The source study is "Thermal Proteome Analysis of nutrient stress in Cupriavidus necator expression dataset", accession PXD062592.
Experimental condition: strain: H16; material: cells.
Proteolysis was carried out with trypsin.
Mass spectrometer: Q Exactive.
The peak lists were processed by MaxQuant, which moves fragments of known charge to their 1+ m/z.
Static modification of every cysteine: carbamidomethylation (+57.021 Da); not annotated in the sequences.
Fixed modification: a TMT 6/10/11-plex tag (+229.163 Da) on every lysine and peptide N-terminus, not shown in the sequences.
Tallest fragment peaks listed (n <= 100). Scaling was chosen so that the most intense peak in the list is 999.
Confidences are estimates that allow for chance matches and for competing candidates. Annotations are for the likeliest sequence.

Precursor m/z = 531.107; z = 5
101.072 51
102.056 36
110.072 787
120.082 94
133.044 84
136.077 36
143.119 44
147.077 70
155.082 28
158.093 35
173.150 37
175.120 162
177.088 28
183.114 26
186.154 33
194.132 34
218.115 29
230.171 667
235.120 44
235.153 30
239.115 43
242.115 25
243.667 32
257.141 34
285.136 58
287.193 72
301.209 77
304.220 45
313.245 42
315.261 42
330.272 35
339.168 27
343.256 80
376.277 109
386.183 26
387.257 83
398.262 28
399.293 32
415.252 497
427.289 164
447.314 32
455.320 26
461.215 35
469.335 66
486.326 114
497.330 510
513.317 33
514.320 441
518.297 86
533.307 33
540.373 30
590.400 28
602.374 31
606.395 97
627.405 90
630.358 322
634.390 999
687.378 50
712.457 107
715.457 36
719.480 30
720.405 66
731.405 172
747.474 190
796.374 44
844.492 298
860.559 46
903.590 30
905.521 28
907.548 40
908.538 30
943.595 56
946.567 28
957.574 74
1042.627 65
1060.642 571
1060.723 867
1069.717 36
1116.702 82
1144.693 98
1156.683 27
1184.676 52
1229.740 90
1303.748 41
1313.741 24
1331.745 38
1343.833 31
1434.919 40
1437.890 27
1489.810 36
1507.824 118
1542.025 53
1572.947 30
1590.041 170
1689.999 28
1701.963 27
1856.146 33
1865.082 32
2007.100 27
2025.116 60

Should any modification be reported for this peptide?
No.

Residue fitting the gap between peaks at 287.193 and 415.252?
Here the gap is 128.059, a match for glutamine (Q) with its residue mass of 128.059.

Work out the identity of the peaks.
y2 177.088, y4 461.215, y7 796.374, y12 1507.824, y13 1865.082, y14 2025.116, b1 287.193, b2 415.252, b3 514.320, b4 627.405, b6 1144.693, b11 1856.146, y12-H2O 1489.810, y14-H2O 2007.100, a2 387.257, a3 486.326, a6 1116.702, internal PGS 242.115, internal THF 386.183, internal PGSIK 712.457, imm(Q) 101.072, imm(H) 110.072, imm(F) 120.082, imm(C(cam)) 133.044, cleaved tag 230.171

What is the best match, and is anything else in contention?
GQVLCKPGSIKPHTHFTG
Estimated confidence: very high, 99%

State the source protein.
Elongation factor Tu (tuf1, Q0K5Z9), residues 292 to 309.

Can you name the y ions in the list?
y2, y4, y7, y12, y13 and y14.

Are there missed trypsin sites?
Zero missed sites.